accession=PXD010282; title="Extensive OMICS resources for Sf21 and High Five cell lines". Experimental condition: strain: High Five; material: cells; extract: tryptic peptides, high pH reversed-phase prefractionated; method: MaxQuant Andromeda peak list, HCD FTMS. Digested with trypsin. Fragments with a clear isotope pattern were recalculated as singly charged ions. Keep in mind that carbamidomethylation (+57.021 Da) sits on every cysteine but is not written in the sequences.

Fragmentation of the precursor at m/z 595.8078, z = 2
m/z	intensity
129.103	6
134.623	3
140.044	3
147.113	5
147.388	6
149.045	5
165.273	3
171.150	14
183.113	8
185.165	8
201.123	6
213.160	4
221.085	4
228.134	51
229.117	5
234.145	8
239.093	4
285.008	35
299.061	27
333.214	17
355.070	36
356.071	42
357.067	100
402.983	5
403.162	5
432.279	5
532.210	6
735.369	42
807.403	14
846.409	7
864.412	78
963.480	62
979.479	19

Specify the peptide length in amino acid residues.
Residue count: 12.

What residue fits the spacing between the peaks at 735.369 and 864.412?
Between the peaks lies a gap of 129.043, matching glutamate (E), for which the residue mass is 129.043.

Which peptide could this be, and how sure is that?
GAVVEGMDVVSK
Estimated probability: 99%

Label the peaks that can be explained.
864.412 y8, 963.480 y9, 228.134 b3, 735.369 y7, 333.214 y3, 234.145 y2, 846.409 y8-H2O, 201.123 int VE-CO, 129.103 y1-H2O, 229.117 int VE, 403.162 int GMDV, 432.279 y4, 147.113 y1

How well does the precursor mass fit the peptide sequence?
The calculated m/z is 595.8079, so the error is -0.2 ppm.